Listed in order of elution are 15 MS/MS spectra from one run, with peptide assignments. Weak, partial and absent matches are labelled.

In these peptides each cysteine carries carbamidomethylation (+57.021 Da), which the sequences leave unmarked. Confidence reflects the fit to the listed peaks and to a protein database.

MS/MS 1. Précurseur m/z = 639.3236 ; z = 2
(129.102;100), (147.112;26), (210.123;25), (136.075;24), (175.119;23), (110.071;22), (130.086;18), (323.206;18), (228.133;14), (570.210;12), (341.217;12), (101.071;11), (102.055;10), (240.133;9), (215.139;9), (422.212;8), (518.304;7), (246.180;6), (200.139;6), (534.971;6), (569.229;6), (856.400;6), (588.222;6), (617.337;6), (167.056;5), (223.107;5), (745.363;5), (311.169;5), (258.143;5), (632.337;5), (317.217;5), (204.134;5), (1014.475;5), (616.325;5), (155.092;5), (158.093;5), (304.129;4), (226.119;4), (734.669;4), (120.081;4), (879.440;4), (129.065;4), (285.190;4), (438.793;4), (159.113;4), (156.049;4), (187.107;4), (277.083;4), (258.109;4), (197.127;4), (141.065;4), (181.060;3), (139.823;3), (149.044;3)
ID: [Formyl]-AKLQEM[Oxidation]ESAVK
Certainty: 85%
Alternatives: another sequence or form [15%]
What each peak is: imm. Q (101.071), imm. E (102.055), y1-H2O (129.102), y1-NH3 (130.086), y1 (147.112), a2 (200.139), b2-H2O (210.123), b2 (228.133), y2 (246.180), y5-H2O²⁺ (258.143), y3 (317.217), b3-H2O (323.206), b3 (341.217), y6-CH4SO (616.325)

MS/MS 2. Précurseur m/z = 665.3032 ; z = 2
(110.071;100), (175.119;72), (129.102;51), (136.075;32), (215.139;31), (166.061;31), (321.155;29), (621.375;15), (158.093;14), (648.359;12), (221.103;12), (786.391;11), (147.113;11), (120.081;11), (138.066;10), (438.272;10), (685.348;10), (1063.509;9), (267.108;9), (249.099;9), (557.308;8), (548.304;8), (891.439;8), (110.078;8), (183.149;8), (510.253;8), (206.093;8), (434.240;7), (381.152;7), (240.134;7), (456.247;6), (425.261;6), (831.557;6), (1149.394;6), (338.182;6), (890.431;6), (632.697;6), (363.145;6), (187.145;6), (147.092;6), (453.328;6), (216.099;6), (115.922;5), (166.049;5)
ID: [Formyl]-HTNYTMEHIR
Certainty: 45%
Alternatives: [Formyl]-HTNYTMEHLR [45%]
The sequence fits with Ile and with Leu.
What each peak is (first sequence): imm. H (110.071), imm. Y (136.075), a1 (138.066), y1-NH3 (158.093), b1 (166.061), y1 (175.119), int(TN) (216.099), b2-H2O (249.099), b2 (267.108), b3-H2O (363.145), b3 (381.152), y3 (425.261), y5 (685.348), y6 (786.391)

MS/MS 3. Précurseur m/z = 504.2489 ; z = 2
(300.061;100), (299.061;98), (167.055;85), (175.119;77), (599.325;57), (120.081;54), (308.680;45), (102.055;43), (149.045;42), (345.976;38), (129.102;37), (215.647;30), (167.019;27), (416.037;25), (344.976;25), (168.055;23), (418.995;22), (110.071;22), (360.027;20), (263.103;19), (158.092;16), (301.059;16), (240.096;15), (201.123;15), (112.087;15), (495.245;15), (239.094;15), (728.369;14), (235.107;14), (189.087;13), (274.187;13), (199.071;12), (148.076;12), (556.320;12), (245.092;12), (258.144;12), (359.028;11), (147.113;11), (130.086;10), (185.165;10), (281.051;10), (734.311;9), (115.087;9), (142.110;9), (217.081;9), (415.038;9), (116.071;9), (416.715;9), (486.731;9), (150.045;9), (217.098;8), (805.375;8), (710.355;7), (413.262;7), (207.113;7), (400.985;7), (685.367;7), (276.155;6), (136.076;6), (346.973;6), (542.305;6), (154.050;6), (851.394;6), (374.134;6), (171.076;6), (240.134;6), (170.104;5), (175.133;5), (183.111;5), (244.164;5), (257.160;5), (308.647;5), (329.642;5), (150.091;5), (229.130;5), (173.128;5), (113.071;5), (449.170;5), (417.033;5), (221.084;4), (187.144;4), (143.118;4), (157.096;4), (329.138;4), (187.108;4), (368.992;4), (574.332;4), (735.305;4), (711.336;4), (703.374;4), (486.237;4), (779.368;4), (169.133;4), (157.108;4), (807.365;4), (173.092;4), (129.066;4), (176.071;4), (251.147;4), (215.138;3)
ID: [Formyl]-FSEGERVR
Certainty: 90%
Alternatives: n/a
What each peak is: imm. E (102.055), imm. R-NH3 (112.087), imm. F (120.081), a1 (148.076), y1-H2O (157.108), y1-NH3 (158.092), y1 (175.119), b1 (176.071), a2 (235.107), b2-H2O (245.092), y2-NH3 (257.160), b2 (263.103), y2 (274.187), y5²⁺ (308.680), b3-H2O (374.134), y3-NH3 (413.262), y7²⁺ (416.715), b4 (449.170), precursor-H2O²⁺ (495.245), y4-NH3 (542.305), y5-NH3 (599.325), y6-NH3 (728.369), b6 (734.311)

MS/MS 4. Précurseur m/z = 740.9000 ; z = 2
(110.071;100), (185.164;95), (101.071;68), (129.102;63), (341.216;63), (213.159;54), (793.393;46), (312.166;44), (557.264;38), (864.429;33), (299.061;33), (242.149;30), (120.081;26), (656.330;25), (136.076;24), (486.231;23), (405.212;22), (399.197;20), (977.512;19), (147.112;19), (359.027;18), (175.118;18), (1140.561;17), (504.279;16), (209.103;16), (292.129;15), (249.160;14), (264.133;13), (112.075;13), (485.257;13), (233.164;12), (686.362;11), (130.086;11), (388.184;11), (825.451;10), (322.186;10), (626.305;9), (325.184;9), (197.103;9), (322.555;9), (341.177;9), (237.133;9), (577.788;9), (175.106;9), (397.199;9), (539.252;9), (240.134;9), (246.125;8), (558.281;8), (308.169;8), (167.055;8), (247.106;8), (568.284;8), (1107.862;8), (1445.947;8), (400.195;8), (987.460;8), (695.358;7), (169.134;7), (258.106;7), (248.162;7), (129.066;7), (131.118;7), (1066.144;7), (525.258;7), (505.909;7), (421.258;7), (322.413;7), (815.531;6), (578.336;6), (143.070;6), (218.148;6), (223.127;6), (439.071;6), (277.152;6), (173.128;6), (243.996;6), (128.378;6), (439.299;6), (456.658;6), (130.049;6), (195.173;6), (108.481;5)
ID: VIQYLAHVASS[Formyl]HK
Certainty: 65%
Alternatives: another sequence or form [35%]
What each peak is: imm. Q (101.071), imm. H (110.071), y1-H2O (129.102), y1-NH3 (130.086), imm. Y (136.076), y1 (147.112), a2 (185.164), int(AH) (209.103), b2 (213.159), int(HV) (237.133), int(IQ) (242.149), int(YL-CO) (249.160), int(QY-CO) (264.133), int(YL) (277.152), int(QY) (292.129), int(AHV) (308.169), int(LAH) (322.186), b3 (341.216), y7²⁺ (397.199), y3 (399.197), int(IQY) (405.212), y4 (486.231), b4 (504.279), y5-H2O (539.252), y5 (557.264), y11-NH3²⁺ (626.305), y6 (656.330), y7 (793.393), b7 (825.451), y8 (864.429), y9 (977.512), y10 (1140.561)

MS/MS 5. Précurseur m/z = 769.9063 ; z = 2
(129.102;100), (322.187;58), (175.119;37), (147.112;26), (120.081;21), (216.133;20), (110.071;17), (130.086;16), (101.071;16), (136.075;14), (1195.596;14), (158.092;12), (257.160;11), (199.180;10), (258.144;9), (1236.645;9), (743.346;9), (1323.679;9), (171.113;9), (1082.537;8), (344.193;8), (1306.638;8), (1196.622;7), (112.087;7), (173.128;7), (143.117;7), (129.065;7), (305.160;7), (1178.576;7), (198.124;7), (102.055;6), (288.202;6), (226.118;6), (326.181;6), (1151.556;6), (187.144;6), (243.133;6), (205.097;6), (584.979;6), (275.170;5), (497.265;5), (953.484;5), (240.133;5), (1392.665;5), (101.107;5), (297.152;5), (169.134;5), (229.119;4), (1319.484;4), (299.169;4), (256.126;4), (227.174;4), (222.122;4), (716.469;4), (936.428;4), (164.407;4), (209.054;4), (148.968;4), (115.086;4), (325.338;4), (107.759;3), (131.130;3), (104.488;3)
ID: SKQLEDELVSLQK with a sodium ion in place of a proton (+21.982 Da) (unlocalised)
Certainty: 90%
Alternatives: n/a
What each peak is: imm. Q (101.071), imm. K (101.107), imm. E (102.055), y1-H2O (129.102), y1-NH3 (130.086), y1 (147.112), b2-H2O (198.124), b2 (216.133), y2-H2O (257.160), y2-NH3 (258.144), y2 (275.170), b3-H2O (326.181), b3 (344.193), y8 (953.484), y9 (1082.537), b10 (1151.556), y10-NH3 (1178.576), y10 (1195.596), y11-NH3 (1306.638), y11 (1323.679)

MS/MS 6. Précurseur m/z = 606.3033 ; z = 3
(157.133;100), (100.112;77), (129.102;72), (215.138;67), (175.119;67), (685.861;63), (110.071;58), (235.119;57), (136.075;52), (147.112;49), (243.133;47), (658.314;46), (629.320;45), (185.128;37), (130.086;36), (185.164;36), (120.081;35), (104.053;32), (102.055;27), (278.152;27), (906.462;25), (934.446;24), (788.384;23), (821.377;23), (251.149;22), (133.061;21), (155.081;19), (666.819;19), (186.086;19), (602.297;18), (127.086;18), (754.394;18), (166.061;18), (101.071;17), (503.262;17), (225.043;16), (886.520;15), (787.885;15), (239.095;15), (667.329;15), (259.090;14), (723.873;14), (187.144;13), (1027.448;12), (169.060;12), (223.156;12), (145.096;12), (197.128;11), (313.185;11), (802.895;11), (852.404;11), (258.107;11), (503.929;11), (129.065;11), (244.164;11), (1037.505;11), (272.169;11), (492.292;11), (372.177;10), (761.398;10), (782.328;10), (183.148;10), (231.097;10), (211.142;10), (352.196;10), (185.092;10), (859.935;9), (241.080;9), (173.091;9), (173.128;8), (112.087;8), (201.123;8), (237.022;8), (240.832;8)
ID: IEELEEELEAERTAR
Certainty: 80%
Alternatives: another sequence or form [20%]
What each peak is: imm. E (102.055), imm. R-NH3 (112.087), y1 (175.119), a2 (215.138), b2 (243.133), y6²⁺ (352.196), b3 (372.177), y10²⁺ (602.297), y11-NH3²⁺ (658.314), y11²⁺ (666.819), y13²⁺ (787.885), y13²⁺ M+1 (788.384), y14²⁺ (852.404)

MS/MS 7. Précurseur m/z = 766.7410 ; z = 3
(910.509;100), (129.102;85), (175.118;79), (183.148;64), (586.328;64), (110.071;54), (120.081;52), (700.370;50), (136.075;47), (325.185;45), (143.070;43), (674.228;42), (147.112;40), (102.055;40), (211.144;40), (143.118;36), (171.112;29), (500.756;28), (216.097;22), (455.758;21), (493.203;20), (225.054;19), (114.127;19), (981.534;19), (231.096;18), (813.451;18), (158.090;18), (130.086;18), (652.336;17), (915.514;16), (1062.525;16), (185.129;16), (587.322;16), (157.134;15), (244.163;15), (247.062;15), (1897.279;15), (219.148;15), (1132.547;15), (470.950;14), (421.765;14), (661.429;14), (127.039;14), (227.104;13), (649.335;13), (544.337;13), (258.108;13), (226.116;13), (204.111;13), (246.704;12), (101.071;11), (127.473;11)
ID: VAPEEHPTLLTEAPLNPKAN[Deamidated]R
Certainty: 85%
Alternatives: another sequence or form [15%]
What each peak is: imm. E (102.055), imm. H (110.071), a2 (143.118), y1-NH3 (158.090), b2 (171.112), y1 (175.118), int(PLN) (325.185), y8²⁺ (455.758), int(PEEH) (493.203), y5 (586.328), y6 (700.370), y7 (813.451), y8 (910.509), y9 (981.534)

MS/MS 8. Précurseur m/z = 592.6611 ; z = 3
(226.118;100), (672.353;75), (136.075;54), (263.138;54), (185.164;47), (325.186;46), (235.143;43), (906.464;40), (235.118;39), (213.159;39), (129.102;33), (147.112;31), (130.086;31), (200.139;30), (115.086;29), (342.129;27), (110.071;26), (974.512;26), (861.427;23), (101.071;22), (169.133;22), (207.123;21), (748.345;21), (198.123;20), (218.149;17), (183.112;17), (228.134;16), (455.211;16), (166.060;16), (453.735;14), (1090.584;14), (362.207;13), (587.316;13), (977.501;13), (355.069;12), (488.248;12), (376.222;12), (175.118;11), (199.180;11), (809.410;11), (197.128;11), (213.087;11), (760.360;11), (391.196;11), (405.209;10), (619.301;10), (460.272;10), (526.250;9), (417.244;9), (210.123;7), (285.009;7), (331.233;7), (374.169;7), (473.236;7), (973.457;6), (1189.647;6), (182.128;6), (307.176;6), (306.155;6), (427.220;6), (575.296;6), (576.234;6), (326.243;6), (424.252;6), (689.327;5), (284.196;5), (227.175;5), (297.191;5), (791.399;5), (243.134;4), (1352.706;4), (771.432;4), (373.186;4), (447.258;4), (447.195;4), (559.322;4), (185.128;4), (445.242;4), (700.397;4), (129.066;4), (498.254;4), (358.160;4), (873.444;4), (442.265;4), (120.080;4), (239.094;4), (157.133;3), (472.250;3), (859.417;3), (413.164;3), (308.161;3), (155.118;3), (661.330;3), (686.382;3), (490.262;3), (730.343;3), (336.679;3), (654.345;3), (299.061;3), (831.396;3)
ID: YGFLLLMKHPDIEAK via the M+1 peak
Certainty: 45%
Alternatives: another sequence or form [55%]
What each peak is: imm. H (110.071), imm. F (120.080), y1-H2O (129.102), y1-NH3 (130.086), imm. Y (136.075), y1 (147.112), y2-H2O (200.139), y2 (218.149), y6²⁺ (336.679), int(DIE) (358.160), y7²⁺ (405.209), y4-H2O (442.265), int(PDIE) (455.211), y4 (460.272), int(PDIEA) (526.250), y5 (575.296), y6-H2O (654.345), y6 (672.353), y7-H2O (791.399), y7 (809.410)

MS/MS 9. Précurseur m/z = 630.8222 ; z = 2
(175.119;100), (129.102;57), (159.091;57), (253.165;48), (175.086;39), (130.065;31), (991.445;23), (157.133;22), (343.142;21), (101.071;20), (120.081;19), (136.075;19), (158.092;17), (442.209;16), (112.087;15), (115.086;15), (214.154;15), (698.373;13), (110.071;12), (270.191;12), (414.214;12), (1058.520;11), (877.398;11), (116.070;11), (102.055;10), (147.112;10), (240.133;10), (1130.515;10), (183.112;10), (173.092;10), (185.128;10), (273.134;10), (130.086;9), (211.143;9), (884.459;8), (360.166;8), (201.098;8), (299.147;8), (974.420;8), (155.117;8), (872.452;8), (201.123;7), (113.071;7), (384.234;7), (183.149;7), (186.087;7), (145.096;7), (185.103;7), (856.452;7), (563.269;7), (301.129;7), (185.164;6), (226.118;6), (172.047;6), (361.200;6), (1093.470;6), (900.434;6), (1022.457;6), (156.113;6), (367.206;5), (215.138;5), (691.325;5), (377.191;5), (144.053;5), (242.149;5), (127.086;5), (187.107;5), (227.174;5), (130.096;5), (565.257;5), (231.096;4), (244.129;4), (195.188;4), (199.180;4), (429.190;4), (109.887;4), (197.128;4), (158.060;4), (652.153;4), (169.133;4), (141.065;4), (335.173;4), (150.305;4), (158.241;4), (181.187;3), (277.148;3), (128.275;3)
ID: LRNWQWW[Oxidation]R
Certainty: 70%
Alternatives: another sequence or form [30%]
What each peak is: imm. Q (101.071), imm. R-NH3 (112.087), y1-NH3 (158.092), imm. W (159.091), y1 (175.119), b2-NH3 (253.165), b2 (270.191), b4-NH3²⁺ (277.148), y2-NH3 (360.166), b3-NH3 (367.206), y2 (377.191), b3 (384.234), y3 (563.269), y4 (691.325), b5 (698.373), a6 (856.452), y5 (877.398), b6 (884.459), y6-NH3 (974.420), y6 (991.445), y7-NH3 (1130.515)

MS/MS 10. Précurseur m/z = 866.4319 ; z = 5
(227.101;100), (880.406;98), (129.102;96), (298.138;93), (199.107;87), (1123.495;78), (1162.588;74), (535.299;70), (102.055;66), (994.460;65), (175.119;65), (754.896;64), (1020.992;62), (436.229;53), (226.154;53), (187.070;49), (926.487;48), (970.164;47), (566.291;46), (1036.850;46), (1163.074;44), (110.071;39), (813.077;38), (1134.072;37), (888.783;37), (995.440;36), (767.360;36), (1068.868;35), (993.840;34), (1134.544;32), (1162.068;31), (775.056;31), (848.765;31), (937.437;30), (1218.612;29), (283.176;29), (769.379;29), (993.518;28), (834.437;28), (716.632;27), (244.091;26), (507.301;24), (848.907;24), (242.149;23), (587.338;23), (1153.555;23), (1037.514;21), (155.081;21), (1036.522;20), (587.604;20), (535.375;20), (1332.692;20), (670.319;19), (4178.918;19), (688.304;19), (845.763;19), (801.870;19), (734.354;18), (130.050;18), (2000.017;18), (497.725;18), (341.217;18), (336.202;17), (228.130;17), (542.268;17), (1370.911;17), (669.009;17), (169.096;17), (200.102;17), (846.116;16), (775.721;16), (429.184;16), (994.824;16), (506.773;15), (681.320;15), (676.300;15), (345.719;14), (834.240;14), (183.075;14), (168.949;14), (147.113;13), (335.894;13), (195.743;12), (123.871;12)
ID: AQVHVSEEGGEPEAMLQVLGPKPALPEGTEDTAKEDAANRR via the M+1 peak
Certainty: 90%
Alternatives: n/a
What each peak is: imm. E (102.055), imm. H (110.071), y1 (175.119), b2-NH3 (183.075), b2 (200.102), int(EGG) (244.091), int(GPK) (283.176), int(PEA) (298.138), int(VHV) (336.202), int(LQV) (341.217), b4 (436.229), b10²⁺ (497.725), y9-H2O²⁺ (506.773), a5 (507.301), b5 (535.299), y10²⁺ (566.291), y5 (587.338), int(PEAMLQ) (670.319), b7-NH3 (734.354), y14²⁺ (767.360), y22³⁺ (775.056), y24³⁺ (845.763), b8 (880.406), b9 (937.437), y28³⁺ (993.518), b10 (994.460), y19²⁺ (1020.992), y29³⁺ (1036.522), y29³⁺ M+1 (1036.850), y30³⁺ (1068.868), b11 (1123.495), y22-NH3²⁺ (1153.555), y22²⁺ (1162.068), y23²⁺ (1218.612)

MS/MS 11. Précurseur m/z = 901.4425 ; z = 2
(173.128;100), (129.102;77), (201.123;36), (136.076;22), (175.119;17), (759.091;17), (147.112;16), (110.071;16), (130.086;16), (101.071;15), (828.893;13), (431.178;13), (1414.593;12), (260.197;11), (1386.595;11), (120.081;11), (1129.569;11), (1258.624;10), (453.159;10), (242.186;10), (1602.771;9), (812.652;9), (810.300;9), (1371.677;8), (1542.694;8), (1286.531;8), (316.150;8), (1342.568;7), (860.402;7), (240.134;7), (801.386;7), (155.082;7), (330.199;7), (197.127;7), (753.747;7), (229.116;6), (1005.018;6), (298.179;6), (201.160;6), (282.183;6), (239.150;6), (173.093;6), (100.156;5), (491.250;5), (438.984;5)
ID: SIDDLEDELYAQKLK + a sodium ion in place of a proton (+21.982 Da) (site open)
Certainty: 90%
Alternatives: n/a
What each peak is: imm. Q (101.071), y1-H2O (129.102), y1-NH3 (130.086), imm. Y (136.076), y1 (147.112), a2 (173.128), b2 (201.123), int(ID) (229.116), y2-H2O (242.186), y2 (260.197), b3 (316.150), b4 (431.178), y13²⁺ (801.386), b7 (810.300), y9 (1129.569), y10 (1258.624), b11 (1286.531), a12 (1386.595), b12 (1414.593), b13 (1542.694)

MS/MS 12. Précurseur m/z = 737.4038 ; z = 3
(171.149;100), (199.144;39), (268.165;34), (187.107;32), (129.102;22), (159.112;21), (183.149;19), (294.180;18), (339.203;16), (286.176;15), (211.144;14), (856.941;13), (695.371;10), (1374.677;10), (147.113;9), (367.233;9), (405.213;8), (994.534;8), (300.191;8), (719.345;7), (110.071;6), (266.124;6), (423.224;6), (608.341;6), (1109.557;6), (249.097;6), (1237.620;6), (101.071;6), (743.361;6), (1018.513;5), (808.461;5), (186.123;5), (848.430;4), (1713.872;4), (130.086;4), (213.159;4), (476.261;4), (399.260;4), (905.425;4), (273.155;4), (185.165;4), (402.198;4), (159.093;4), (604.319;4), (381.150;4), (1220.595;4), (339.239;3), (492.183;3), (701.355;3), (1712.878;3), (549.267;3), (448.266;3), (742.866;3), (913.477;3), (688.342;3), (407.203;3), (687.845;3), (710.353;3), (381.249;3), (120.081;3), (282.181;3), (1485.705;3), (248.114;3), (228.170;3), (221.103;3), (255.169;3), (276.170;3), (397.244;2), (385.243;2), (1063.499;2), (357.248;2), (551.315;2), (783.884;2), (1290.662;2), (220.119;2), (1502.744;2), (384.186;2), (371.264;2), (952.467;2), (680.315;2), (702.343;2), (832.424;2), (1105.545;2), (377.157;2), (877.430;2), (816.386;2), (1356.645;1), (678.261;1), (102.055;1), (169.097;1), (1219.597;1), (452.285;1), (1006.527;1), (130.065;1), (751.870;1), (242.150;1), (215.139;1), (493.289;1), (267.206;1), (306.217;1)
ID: VVSVLTVLHQD[Dehydrated]WLNGKEYK
Certainty: 20%
Alternatives: VVSVLTVLHQDWLNGKE[Dehydrated]YK [5%]; VVSVLT[Dehydrated]VLHQDWLNGKEYK [5%]; another sequence or form [70%]
Too few site-determining ions to place the modification firmly.
What each peak is (first sequence): imm. Q (101.071), imm. E (102.055), imm. H (110.071), y1-H2O (129.102), y1-NH3 (130.086), y1 (147.113), imm. W (159.093), a2 (171.149), b2 (199.144), b3-H2O (268.165), int(SVL-H2O) (282.181), b3 (286.176), int(SVL) (300.191), a4 (357.248), b4-H2O (367.233), b4 (385.243), int(VSVL) (399.260), y14-NH3²⁺ (848.430), y14²⁺ (856.941), y15²⁺ (913.477), y17²⁺ (1006.527), y14 (1712.878), y14 M+1 (1713.872)

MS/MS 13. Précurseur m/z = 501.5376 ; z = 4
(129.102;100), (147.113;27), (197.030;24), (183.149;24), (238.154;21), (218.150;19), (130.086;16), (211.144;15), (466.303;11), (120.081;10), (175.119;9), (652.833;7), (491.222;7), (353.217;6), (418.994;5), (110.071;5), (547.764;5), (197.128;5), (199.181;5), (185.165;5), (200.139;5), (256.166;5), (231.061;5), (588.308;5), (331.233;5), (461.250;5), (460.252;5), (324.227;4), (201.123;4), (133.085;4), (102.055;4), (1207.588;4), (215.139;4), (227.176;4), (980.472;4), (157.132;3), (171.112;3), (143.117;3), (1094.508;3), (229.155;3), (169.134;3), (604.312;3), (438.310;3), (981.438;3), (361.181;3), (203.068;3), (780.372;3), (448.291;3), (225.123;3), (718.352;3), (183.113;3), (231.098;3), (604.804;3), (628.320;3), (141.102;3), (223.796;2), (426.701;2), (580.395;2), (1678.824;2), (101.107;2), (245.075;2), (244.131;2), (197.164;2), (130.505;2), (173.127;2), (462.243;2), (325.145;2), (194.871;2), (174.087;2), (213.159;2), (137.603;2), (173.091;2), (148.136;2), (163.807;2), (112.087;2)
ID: [Formyl]-VKPLLNSIRHEDELLAK
Certainty: 40%
Alternatives: another sequence or form [60%]
What each peak is: imm. K (101.107), imm. E (102.055), imm. H (110.071), imm. R-NH3 (112.087), y1-H2O (129.102), y1-NH3 (130.086), y1 (147.113), y2-H2O (200.139), y2-NH3 (201.123), y2 (218.150), b2-H2O (238.154), b2 (256.166), int(PLL) (324.227), y3 (331.233), b3 (353.217), a4 (438.310), b4-H2O (448.291), b4 (466.303)

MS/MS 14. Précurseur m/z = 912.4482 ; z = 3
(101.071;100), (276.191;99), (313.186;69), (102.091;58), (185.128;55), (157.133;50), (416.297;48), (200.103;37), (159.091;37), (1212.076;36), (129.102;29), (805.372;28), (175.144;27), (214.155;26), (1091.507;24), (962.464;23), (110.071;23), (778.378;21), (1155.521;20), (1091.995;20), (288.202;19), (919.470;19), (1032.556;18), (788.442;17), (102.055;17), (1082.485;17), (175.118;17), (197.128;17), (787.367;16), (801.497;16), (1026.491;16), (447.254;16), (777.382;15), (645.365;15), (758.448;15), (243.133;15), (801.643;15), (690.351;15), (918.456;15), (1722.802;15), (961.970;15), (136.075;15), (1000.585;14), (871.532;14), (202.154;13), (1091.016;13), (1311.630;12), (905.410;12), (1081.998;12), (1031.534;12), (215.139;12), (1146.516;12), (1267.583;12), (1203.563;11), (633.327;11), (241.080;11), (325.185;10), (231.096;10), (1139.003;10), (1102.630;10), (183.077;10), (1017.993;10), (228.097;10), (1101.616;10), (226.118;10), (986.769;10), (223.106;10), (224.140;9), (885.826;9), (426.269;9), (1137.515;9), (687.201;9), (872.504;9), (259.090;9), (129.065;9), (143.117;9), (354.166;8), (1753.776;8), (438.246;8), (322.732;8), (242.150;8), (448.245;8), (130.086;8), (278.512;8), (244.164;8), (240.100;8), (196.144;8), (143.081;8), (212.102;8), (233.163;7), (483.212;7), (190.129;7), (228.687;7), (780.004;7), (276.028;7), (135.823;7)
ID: IAQLEEELEEEQGNTELINDRLK with a sodium ion in place of a proton (+21.982 Da) (unlocalised)
Certainty: 90%
Alternatives: n/a
What each peak is: imm. Q (101.071), imm. E (102.055), y1-H2O (129.102), y1-NH3 (130.086), a2 (157.133), b2 (185.128), b3 (313.186), y3 (416.297), b4 (426.269), y5 (645.365), y6 (758.448), y7 (871.532), y16²⁺ (961.970), y16²⁺ M+1 (962.464), y17²⁺ (1026.491), y18-H2O²⁺ (1081.998), y18²⁺ (1091.016), y9 (1101.616), y20-NH3²⁺ (1203.563), y20²⁺ (1212.076), y21-NH3²⁺ (1267.583), y22²⁺ (1311.630)

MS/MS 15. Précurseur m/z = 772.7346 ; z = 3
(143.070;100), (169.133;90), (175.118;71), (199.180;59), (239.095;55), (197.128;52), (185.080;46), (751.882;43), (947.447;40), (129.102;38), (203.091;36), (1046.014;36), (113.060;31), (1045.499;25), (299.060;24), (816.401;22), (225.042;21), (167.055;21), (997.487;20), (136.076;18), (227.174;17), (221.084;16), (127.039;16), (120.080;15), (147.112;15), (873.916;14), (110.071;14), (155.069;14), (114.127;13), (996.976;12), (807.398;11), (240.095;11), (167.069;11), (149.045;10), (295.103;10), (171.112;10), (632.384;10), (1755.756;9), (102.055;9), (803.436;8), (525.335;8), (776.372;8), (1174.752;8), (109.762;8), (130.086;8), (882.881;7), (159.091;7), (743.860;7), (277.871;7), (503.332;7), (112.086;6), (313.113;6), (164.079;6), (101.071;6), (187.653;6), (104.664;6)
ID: ILPVFDEPPNPTNVEESLKR + a sodium ion in place of a proton (+21.982 Da) (site open)
Certainty: 40%
Alternatives: another sequence or form [60%]
What each peak is: imm. E (102.055), imm. R-NH3 (112.086), imm. F (120.080), y1 (175.118), a2 (199.180), b2 (227.174), y4 (503.332), y13²⁺ (751.882), y14-H2O²⁺ (807.398), y14²⁺ (816.401), y15²⁺ (873.916), y16²⁺ (947.447), y17²⁺ (996.976), y17²⁺ M+1 (997.487), y18²⁺ (1045.499)

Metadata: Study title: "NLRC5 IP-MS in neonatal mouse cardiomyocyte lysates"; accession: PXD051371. Organism(s): Mus musculus. Cleavage enzyme: trypsin. Mass spectrometer Q Exactive HF, fragmentation HCD.